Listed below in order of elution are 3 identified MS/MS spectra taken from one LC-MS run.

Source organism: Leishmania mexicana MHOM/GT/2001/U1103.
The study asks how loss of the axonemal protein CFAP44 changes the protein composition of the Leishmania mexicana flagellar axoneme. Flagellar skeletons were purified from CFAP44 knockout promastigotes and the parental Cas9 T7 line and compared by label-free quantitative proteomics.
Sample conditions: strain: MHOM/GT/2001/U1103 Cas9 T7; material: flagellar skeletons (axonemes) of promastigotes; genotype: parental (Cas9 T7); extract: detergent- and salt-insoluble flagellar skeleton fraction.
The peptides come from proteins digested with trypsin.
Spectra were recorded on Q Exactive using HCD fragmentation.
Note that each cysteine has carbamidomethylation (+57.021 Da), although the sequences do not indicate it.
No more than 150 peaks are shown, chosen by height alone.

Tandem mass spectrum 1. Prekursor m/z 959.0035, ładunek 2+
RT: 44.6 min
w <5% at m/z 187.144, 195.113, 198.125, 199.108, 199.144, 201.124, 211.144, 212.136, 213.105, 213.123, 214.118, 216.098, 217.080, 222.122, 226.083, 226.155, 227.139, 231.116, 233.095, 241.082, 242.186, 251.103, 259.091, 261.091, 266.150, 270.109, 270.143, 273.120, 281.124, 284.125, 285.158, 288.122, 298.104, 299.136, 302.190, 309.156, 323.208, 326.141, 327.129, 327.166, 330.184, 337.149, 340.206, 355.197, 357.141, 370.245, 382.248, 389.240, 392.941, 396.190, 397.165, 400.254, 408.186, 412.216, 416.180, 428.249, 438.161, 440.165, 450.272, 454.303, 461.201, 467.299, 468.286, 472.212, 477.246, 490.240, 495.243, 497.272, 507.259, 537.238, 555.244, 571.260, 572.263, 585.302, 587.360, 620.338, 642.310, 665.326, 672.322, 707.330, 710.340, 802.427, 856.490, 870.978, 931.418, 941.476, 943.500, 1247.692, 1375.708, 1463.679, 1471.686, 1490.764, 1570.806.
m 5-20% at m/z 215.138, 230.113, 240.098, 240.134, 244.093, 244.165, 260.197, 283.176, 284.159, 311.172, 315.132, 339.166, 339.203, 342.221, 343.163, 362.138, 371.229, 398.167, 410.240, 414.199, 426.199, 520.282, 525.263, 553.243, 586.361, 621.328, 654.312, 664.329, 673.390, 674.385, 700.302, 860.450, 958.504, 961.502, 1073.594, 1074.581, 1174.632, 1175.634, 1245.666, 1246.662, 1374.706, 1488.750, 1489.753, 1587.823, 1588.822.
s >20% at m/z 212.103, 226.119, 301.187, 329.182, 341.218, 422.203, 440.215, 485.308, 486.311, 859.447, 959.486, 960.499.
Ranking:
1. GTAVVNEATLTGESTPQLK selected as M+1 (confident, 99%)
Modifications: none; Bond coverage: 13 of 18
Marked peaks: y4 485.31, b3-H2O 212.10, PQ internal 226.12, b4 329.18, y4 M+1 486.31, y8 859.45, a4 301.19, b3 230.11, PQL internal 339.20, y2 260.20, y6 673.39, y11 1174.63, y12 1245.67, y14 1488.75, y8 M+1 860.45, y10 1073.59, b4-H2O 311.17, y14 M+1 1489.75, NE internal 244.09, y11 M+1 1175.63, y12 M+1 1246.66, y3-NH3 371.23, y5 586.36, NEA internal 315.13, VNE internal 343.16, y13 1374.71, b7-NH3 654.31, b6-NH3 525.26, y15 M+1 1588.82, p^2+ 958.50, y15 1587.82, b5-H2O 410.24, VNEA internal 414.20, TL internal 215.14, b3-H2O M+1 213.11, VN internal 214.12, b4 M+1 330.18, y13 M+1 1375.71, y4-H2O 467.30, y2-H2O 242.19, y7 802.43, y4-NH3 468.29, y5 M+1 587.36, a5 400.25, PQ-CO internal 198.13, y15-NH3 1570.81, PQL internal M+1 340.21, y3-H2O 370.25, b5 428.25, TPQ internal 327.17, NEAT internal 416.18, y14 M+2 1490.76, NE-H2O internal 226.08, TL-CO internal 187.14, VV internal 199.14, a4 M+1 302.19, NE-CO internal 216.10, b3 M+1 231.12, TP internal 199.11, ES internal 217.08, TPQ-H2O internal 309.16

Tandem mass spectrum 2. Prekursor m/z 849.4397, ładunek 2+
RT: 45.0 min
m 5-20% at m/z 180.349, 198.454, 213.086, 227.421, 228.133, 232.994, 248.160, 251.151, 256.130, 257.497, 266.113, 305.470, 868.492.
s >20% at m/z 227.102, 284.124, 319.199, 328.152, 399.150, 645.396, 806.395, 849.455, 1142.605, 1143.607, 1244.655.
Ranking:
1. AVGPETPDGEVLNVATK selected as M+1 (probable, 90%)
Modifications: none; Bond coverage: 5 of 16
Marked peaks: y11 1142.61, GPE internal 284.12, y11 M+1 1143.61, y3 319.20, PET internal 328.15, y6 645.40, PDGE internal 399.15, y2 248.16, GPE-H2O internal 266.11, b3 228.13

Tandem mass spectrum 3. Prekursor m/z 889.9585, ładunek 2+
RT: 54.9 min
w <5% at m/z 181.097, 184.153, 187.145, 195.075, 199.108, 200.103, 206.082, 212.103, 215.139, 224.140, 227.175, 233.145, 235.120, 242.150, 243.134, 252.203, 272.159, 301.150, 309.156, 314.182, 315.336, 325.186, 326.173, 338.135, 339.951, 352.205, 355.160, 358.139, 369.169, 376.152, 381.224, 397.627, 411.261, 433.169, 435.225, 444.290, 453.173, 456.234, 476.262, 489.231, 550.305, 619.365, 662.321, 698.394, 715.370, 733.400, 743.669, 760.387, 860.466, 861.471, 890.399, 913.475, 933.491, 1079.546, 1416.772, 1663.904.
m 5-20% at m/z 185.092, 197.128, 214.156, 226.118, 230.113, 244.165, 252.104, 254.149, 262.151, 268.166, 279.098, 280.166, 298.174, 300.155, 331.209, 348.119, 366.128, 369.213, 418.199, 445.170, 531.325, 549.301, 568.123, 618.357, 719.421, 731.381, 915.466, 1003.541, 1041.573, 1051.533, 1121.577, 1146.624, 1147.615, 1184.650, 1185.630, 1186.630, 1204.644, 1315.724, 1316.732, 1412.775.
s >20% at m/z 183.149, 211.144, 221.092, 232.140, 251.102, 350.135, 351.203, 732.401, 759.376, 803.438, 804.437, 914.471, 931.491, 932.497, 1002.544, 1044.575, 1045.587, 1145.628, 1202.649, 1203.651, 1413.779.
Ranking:
1. DYSPIGTLQANSSIVGR selected as M+1 (confident, 99%)
Modifications: none; Bond coverage: 14 of 16
Marked peaks: y12 1202.65, y12 M+1 1203.65, a2 251.10, y9 931.49, PI-CO internal 183.15, y8 803.44, y10 1044.58, y9 M+1 932.50, y10 M+1 1045.59, y8 M+1 804.44, y14 M+1 1413.78, y2 232.14, y9-NH3 914.47, y7 732.40, y11 1145.63, PI internal 211.14, y3 331.21, b2 279.10, y11 M+1 1146.62, y12-NH3 1185.63, b3-H2O 348.12, y13 1315.72, PIGT internal 369.21, y14 1412.78, PIG internal 268.17, y6 618.36, y9-NH3 M+1 915.47, SP internal 185.09, y13 M+1 1316.73, y5 531.33, SPI-H2O internal 280.17, y12-H2O 1184.65, b3 366.13, IGT-H2O internal 254.15, SPI internal 298.17, TL-H2O internal 197.13, a2 M+1 252.10, y12-NH3 M+1 1186.63, LQ-CO internal 214.16, b4-H2O 445.17, y4 444.29, PI-CO internal M+1 184.15, y7 M+1 733.40, y7-NH3 715.37, y9-H2O 913.48, LQ internal 242.15, a3 338.14, y6 M+1 619.37, y3-NH3 314.18, IGT internal 272.16, QA internal 200.10, y2 M+1 233.15, TL internal 215.14, TL-CO internal 187.15